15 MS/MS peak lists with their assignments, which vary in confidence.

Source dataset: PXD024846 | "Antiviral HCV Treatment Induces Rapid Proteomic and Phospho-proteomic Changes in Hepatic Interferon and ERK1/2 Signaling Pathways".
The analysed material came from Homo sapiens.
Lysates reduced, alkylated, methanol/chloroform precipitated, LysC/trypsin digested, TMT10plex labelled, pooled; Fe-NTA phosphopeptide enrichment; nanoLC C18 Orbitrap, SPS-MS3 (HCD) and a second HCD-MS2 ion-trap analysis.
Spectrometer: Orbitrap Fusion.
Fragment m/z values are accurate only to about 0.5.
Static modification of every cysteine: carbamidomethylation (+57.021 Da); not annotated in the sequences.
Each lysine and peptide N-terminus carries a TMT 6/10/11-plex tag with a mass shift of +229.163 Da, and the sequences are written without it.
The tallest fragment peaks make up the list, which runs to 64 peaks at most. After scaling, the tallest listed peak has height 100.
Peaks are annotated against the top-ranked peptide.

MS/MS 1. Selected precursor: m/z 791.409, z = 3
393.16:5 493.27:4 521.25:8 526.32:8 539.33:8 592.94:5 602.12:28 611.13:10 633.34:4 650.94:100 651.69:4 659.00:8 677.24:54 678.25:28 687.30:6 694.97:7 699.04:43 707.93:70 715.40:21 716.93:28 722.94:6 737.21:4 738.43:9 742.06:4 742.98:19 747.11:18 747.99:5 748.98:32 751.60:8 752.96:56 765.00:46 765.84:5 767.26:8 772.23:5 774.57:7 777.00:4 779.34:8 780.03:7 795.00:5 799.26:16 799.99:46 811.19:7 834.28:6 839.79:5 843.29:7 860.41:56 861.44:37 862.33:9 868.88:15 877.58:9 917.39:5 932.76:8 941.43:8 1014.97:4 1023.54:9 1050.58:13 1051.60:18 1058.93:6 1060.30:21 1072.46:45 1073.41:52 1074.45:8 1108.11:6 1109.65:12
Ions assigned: y2 (539.33) | y5 (860.41) | y7 (1072.46) | y8(2+) (715.40) | y10(2+) (799.26) | b1 (393.16) | b2 (521.25) | b7(2+) (650.94) | y12-H3PO4(2+) (877.58) | y13-H3PO4(2+) (941.43) | b4-H3PO4 (677.24) | b7-H3PO4(2+) (602.12) | b9-H3PO4(2+) (707.93) | b11-H3PO4(2+) (795.00) | b12-H3PO4(2+) (868.88) | a2 (493.27) | b4-H3PO4 iso1 (678.25) | y5 iso1 (861.44)
Sequences that fit:
1. YQSS(+79.97)PAKPDSSFYK (prob. 80%)
2. YQS(+79.97)SPAKPDSSFYK (prob. 20%)
Too few site-determining ions to place the modification firmly.

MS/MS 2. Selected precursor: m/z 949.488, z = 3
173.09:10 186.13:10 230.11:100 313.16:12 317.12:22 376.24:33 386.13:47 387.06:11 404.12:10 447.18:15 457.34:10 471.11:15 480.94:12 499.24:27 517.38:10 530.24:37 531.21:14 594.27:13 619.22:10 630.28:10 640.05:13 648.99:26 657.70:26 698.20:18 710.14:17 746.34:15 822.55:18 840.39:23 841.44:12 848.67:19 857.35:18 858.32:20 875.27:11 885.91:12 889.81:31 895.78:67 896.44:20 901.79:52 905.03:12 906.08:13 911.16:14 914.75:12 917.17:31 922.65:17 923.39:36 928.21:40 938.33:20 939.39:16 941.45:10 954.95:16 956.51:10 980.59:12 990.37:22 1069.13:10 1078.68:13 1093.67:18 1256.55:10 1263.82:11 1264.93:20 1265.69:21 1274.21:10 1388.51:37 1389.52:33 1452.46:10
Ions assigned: y1 (376.24) | y2 (447.18) | y3 (594.27) | y10 (1452.46) | y14(2+) (1069.13) | y17(2+) (1265.69) | b1 (317.12) | b4 (710.14) | b6 (938.33) | b9(2+) (746.34) | b2-H3PO4 (386.13) | b3-H3PO4 (499.24) | b6-H3PO4 (840.39) | b8-H3PO4(2+) (648.99) | y12(2+) or b12(2+) (954.95) | parent-H3PO4(3+) (917.17) | b2-H3PO4 iso1 (387.06) | b6-H3PO4 iso1 (841.44)
Sequences that fit:
1. SS(+79.97)ILLDVKPWDDETDM(+15.99)AK (prob. 80%)
2. SSILLDVKPWDDET(+79.97)DM(+15.99)AK (prob. 15%)
3. S(+79.97)SILLDVKPWDDETDM(+15.99)AK (prob. 5%)
Too few site-determining ions to place the modification firmly.

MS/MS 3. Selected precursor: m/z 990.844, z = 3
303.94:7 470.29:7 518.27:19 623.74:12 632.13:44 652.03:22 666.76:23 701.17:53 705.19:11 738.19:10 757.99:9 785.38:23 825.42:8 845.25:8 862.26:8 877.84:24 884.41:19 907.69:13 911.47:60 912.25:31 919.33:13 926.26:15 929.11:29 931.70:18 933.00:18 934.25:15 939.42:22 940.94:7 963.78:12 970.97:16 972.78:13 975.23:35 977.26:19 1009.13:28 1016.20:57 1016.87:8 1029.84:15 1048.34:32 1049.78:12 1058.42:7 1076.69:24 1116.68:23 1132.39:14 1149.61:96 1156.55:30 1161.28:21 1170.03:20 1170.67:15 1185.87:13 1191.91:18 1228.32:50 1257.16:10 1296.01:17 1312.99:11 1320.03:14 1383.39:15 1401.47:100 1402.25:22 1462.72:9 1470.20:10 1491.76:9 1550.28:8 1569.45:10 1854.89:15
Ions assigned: none made
Sequences that fit: no confident match

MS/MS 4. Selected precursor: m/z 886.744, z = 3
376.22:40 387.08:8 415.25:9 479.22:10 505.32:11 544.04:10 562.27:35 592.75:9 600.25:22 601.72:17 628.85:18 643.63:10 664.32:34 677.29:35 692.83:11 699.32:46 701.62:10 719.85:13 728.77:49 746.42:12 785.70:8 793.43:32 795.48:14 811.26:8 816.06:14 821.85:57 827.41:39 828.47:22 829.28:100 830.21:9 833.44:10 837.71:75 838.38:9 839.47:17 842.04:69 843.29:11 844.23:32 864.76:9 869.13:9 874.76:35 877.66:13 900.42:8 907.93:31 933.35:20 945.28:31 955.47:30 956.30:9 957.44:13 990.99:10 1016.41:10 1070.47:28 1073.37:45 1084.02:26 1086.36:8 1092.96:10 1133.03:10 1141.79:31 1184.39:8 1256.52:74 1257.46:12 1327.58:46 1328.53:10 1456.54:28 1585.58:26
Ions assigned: y1 (376.22) | y2 (505.32) | y3 (562.27) | y4 (677.29) | y5 (844.23) | y6 (945.28) | y7 (1016.41) | y8 (1073.37) | y9(2+) (601.72) | y11(2+) (701.62) | b4 (600.25) | b5 (699.32) | b6 (827.41) | b7 (955.47) | b8 (1070.47) | b10 (1256.52) | b10(2+) (628.85) | b11 (1327.58) | b11(2+) (664.32) | b12 (1456.54) | b12(2+) (728.77) | b13 (1585.58) | b13(2+) (793.43) | b14(2+) (821.85) | b16(2+) (907.93) | b20(2+) (1141.79) | y9-H2O (1184.39) | y11-H2O(2+) (692.83) | y13-H2O(2+) (785.70) | b12-H2O(2+) (719.85) | b20-H3PO4(2+) (1092.96) | b20-H2O(2+) (1133.03) | b6 iso1 (828.47) | b7 iso1 (956.30) | b10 iso1 (1257.46) | b11 iso1 (1328.53)
Sequences that fit:
1. GLAEVQQDGEAEEGATS(+79.97)DGEK (prob. 98%)

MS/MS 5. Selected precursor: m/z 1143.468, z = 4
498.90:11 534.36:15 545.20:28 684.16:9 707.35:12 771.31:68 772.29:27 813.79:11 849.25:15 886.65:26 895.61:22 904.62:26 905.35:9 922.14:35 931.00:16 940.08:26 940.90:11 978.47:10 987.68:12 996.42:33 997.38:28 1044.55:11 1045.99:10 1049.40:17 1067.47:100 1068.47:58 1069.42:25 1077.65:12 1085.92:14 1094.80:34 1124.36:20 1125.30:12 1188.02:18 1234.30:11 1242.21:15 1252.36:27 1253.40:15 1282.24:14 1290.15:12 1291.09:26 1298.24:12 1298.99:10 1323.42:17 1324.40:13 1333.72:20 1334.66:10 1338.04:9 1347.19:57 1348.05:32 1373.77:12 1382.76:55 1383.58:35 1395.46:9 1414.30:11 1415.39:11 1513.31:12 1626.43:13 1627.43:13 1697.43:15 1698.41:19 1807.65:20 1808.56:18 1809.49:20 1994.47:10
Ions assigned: none made
Sequences that fit: unknown

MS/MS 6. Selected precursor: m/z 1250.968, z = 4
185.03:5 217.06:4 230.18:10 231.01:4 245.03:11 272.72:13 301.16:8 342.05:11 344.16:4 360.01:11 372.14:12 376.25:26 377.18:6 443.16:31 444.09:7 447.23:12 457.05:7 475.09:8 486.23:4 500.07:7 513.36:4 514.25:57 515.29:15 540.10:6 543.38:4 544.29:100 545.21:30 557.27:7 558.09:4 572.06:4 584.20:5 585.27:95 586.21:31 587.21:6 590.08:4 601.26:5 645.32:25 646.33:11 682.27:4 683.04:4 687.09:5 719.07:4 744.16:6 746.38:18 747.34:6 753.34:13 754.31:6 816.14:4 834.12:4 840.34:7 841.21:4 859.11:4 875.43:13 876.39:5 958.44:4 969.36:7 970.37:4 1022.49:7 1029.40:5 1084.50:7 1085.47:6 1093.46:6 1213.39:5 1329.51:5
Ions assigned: none made
Sequences that fit: not identified

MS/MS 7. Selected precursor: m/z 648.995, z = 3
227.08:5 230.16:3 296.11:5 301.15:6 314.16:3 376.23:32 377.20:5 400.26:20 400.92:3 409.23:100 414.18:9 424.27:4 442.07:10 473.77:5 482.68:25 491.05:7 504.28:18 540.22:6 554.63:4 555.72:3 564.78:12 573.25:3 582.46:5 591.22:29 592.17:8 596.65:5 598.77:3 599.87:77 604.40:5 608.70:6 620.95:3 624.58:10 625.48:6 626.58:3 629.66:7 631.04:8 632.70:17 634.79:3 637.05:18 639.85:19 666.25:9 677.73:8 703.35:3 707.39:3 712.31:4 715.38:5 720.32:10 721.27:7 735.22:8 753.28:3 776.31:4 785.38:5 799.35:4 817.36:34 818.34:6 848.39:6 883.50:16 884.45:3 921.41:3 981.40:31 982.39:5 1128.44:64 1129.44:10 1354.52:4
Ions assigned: y1 (376.23) | y2 (504.28) | y3 (591.22) | y3(2+) (296.11) | y4 (720.32) | y5 (817.36) | y5(2+) (409.23) | y6(2+) (482.68) | y7(2+) (540.22) | b4 (666.25) | b5 (753.28) | b7 (981.40) | b8 (1128.44) | b10 (1354.52) | b10(2+) (677.73) | b12(2+) (785.38) | y3-H2O (573.25) | y4-NH3 (703.35) | b2-H3PO4 (400.26) | b5-H2O (735.22) | b6-H2O (848.39) | b7-H3PO4 (883.50) | b7-H3PO4(2+) (442.07) | b11-H2O(2+) (712.31) | b12-H2O(2+) (776.31) | b8(2+) or b9-H3PO4(2+) (564.78) | y1 iso1 (377.20) | y3 iso1 (592.17) | y5 iso1 (818.34) | b7-H3PO4 iso1 (884.45) | b7 iso1 (982.39) | b8 iso1 (1129.44)
Sequences that fit:
1. TS(+79.97)PASLDFPESQK (prob. 95%)

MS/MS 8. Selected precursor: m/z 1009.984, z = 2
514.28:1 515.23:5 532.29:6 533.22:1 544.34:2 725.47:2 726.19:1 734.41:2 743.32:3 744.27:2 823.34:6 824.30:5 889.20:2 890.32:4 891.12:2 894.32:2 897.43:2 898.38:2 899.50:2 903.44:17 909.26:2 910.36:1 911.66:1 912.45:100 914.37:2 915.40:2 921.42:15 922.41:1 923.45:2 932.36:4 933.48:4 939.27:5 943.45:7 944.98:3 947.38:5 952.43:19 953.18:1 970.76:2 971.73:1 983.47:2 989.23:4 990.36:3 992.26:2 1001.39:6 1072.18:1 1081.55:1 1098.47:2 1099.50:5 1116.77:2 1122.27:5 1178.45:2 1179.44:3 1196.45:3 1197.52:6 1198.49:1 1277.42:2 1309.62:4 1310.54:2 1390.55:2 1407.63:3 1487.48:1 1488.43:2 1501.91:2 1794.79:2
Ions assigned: none made
Sequences that fit: none found

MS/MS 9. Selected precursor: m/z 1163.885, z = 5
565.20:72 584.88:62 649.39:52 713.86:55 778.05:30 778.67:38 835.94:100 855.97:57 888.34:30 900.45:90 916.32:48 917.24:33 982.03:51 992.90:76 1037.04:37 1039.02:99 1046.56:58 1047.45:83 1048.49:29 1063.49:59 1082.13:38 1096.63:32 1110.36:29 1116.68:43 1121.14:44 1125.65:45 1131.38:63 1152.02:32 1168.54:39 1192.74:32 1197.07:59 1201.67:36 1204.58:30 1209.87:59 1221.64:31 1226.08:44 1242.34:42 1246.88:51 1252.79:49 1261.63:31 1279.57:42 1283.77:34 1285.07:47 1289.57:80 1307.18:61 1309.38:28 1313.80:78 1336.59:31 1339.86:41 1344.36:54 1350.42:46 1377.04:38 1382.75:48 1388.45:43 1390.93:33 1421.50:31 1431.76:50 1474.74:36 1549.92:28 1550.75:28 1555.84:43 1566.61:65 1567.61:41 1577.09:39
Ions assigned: none made
Sequences that fit: no peptide assigned

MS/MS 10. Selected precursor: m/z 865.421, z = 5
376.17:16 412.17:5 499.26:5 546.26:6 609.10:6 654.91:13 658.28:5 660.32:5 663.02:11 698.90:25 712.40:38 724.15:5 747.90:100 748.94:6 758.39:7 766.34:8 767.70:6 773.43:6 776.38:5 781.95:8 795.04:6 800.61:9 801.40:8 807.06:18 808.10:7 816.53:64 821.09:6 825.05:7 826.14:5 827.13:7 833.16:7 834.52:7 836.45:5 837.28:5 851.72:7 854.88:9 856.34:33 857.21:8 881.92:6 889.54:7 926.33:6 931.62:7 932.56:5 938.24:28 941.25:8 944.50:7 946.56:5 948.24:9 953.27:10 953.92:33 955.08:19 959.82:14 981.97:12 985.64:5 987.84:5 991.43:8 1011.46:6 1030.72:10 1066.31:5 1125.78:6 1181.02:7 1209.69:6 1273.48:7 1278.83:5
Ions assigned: y1 (376.17) | y4 (660.32) | y7 (948.24) | y20(2+) (1181.02) | y21(2+) (1209.69) | y22(2+) (1273.48) | b11(2+) (712.40) | b12(2+) (747.90) | b16(2+) (953.92) | b18(2+) (1030.72) | b12-H3PO4(2+) (698.90) | b10(2+) or b11-H3PO4(2+) (663.02) | b17(2+) or b18-H3PO4(2+) (981.97)
Sequences that fit:
1. STRPGSS(+79.97)DINVAPGEQGPDQEETNTLVANTSNSNGLK (prob. 45%)
2. STRPGS(+79.97)SDINVAPGEQGPDQEETNTLVANTSNSNGLK (prob. 35%)
3. S(+79.97)TRPGSSDINVAPGEQGPDQEETNTLVANTSNSNGLK (prob. 10%)
4. ST(+79.97)RPGSSDINVAPGEQGPDQEETNTLVANTSNSNGLK (prob. 5%)
Too few site-determining ions to place the modification firmly.

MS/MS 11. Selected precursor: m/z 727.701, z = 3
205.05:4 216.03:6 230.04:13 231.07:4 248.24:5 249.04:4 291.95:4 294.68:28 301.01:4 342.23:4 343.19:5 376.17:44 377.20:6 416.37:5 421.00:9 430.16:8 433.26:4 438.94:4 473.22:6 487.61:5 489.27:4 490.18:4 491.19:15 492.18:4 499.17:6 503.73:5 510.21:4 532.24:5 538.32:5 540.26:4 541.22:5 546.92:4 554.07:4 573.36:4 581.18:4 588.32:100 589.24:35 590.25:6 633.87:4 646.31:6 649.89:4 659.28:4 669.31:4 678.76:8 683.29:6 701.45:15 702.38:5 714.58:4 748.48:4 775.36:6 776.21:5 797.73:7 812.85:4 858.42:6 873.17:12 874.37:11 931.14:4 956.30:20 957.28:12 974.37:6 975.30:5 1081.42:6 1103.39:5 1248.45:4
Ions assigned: y1 (376.17) | y2 (491.19) | y3 (588.32) | y3(2+) (294.68) | y4 (701.45) | b1 (343.19) | b2 (430.16) | b5 (873.17) | b6 (974.37) | y2-H2O (473.22) | y4-H2O (683.29) | b3-H3PO4 (499.17) | b4-H3PO4 (646.31) | b5-H3PO4 (775.36) | b6-H2O (956.30) | b7-H2O (1103.39) | b12-H3PO4(2+) (748.48) | y1 iso1 (377.20) | y2 iso1 (492.18) | y3 iso1 (589.24) | y4 iso1 (702.38) | b6-H2O iso1 (957.28)
Sequences that fit:
1. ISS(+79.97)FETFGSSQLPDK (prob. 65%)
2. IS(+79.97)SFETFGSSQLPDK (prob. 35%)
Too few site-determining ions to place the modification firmly.

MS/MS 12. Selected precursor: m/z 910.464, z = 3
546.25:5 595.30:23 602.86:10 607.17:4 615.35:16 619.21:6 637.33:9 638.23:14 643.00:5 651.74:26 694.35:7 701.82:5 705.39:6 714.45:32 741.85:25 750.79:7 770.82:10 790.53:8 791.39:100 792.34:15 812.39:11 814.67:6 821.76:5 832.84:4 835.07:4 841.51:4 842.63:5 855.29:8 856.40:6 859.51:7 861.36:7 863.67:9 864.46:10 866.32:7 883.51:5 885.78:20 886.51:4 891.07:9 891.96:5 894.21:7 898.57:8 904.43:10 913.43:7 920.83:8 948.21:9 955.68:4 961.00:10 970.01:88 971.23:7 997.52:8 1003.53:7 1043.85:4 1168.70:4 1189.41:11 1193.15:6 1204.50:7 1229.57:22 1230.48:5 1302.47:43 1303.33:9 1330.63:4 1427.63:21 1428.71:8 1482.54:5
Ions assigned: y4 (607.17) | y5 (694.35) | y6 (791.39) | y7 (904.43) | y8 (1003.53) | y10 (1229.57) | y10(2+) (615.35) | y11 (1330.63) | y12 (1427.63) | y12(2+) (714.45) | y13(2+) (770.82) | y14(2+) (835.07) | y17(2+) (997.52) | y20(2+) (1193.15) | b6 (948.21) | b8 (1189.41) | b8(2+) (595.30) | b9 (1302.47) | b13(2+) (863.67) | b14(2+) (913.43) | b15(2+) (970.01) | y7-H2O (886.51) | b4-H3PO4 (638.23) | b8-H3PO4(2+) (546.25) | b9-H3PO4 (1204.50) | b9-H3PO4(2+) (602.86) | b11-H2O (1482.54) | b11-H3PO4(2+) (701.82) | b11-H2O(2+) (741.85) | b13-H3PO4(2+) (814.67) | b14-H3PO4(2+) (864.46) | b15-H3PO4(2+) (920.83) | b15-H2O(2+) (961.00) | b9(2+) or b10-H3PO4(2+) (651.74) | b13-NH3(2+) or b13-H2O(2+) (855.29) | y6 iso1 (792.34) | y10 iso1 (1230.48) | b9 iso1 (1303.33) | y12 iso1 (1428.71)
Sequences that fit:
1. DSHS(+79.97)PDLQLPTPEVIPSSGSK (prob. 80%)
2. DS(+79.97)HSPDLQLPTPEVIPSSGSK (prob. 15%)
Too few site-determining ions to place the modification firmly.

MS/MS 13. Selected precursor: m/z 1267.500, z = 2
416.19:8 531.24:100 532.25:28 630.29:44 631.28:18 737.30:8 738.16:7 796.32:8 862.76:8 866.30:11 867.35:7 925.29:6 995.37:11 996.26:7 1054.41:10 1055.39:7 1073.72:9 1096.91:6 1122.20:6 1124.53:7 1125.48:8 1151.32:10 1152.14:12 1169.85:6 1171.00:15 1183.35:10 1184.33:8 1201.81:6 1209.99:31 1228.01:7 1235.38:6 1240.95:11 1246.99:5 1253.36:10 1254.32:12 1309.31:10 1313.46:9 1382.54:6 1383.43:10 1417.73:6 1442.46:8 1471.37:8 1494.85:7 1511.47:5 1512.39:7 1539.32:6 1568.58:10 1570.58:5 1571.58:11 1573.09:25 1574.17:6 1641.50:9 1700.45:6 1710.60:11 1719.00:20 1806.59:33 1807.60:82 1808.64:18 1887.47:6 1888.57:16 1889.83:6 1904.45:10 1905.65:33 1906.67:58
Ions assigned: y6 (737.30) | y7 (866.30) | y8 (995.37) | y10 (1253.36) | y14 (1807.60) | b2 (416.19) | b3 (531.24) | b4 (630.29) | y10-H2O (1235.38) | y15-H3PO4 (1806.59) | y16-H3PO4 (1905.65) | b6-H3PO4 (796.32) | b7-H3PO4 (925.29) | b8-H3PO4 (1054.41) | b9-H3PO4 (1183.35) | b12-H3PO4 (1570.58) | b3 iso1 (532.25) | b4 iso1 (631.28) | y7 iso1 (867.35) | y8 iso1 (996.26) | b8-H3PO4 iso1 (1055.39) | b9-H3PO4 iso1 (1184.33) | y14 iso1 (1808.64)
Sequences that fit:
1. GEDVPS(+79.97)EEEEEEENGFEDR (prob. 99%)

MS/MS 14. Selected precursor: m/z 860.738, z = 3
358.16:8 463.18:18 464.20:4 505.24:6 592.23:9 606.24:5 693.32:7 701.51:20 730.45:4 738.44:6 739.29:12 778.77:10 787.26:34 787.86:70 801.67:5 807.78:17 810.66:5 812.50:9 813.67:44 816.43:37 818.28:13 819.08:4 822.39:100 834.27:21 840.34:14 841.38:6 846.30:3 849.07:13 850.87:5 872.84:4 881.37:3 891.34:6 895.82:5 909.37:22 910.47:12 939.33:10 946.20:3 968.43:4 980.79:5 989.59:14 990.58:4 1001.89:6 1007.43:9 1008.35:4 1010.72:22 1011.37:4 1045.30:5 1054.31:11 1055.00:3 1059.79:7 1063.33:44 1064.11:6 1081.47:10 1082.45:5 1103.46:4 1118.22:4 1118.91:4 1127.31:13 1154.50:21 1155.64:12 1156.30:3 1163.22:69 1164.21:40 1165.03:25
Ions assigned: y2 (463.18) | y3 (592.23) | y4 (739.29) | y5 (840.34) | y6 (1007.43) | b1 (358.16) | b2 (505.24) | b3 (606.24) | b4 (693.32) | b6 (881.37) | b7 (968.43) | b10(2+) (701.51) | b12(2+) (787.86) | y6-H3PO4 (909.37) | y8-H3PO4 (1081.47) | y16-H3PO4(2+) (989.59) | y17-H3PO4(2+) (1063.33) | b15-H3PO4(2+) (946.20) | b16-H3PO4(2+) (1010.72) | b17-H3PO4(2+) (1054.31) | b12-NH3(2+) or b12-H2O(2+) (778.77) | y2 iso1 (464.20) | y5 iso1 (841.38) | y6-H3PO4 iso1 (910.47) | y6 iso1 (1008.35) | y8-H3PO4 iso1 (1082.45)
Sequences that fit:
1. QFTSSTSYNRGDS(+79.97)TFESK (prob. 70%)
2. QFTSSTSYNRGDST(+79.97)FESK (prob. 25%)
Too few site-determining ions to place the modification firmly.

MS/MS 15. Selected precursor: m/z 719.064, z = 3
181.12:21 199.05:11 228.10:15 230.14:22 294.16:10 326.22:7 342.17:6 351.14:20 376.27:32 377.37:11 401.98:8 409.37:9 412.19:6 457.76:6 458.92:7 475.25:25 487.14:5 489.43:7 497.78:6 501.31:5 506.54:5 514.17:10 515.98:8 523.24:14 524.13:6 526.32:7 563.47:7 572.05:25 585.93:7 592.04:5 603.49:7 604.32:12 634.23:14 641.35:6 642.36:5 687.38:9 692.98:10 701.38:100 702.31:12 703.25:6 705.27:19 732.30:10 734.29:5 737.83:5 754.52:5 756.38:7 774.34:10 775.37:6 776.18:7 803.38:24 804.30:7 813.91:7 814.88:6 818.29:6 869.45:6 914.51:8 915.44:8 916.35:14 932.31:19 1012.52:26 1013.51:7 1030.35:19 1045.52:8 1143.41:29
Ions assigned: y1 (376.27) | y2 (475.25) | y3 (604.32) | y4 (701.38) | y4(2+) (351.14) | y7 (1012.52) | y13(2+) (869.45) | b4 (732.30) | b5 (803.38) | b6 (916.35) | b7 (1030.35) | b8 (1143.41) | y7-H2O(2+) (497.78) | b3-H3PO4 (487.14) | b4-H3PO4 (634.23) | b5-H3PO4 (705.27) | b8-H3PO4 (1045.52) | b8-H3PO4(2+) (523.24) | b9-H3PO4(2+) or b8(2+) (572.05) | y1 iso1 (377.37) | y4 iso1 (702.31) | b5 iso1 (804.30) | y7 iso1 (1013.51)
Sequences that fit:
1. TSS(+79.97)FALNLPTLPEVK (prob. 45%)
2. TS(+79.97)SFALNLPTLPEVK (prob. 40%)
3. T(+79.97)SSFALNLPTLPEVK (prob. 10%)
Too few site-determining ions to place the modification firmly.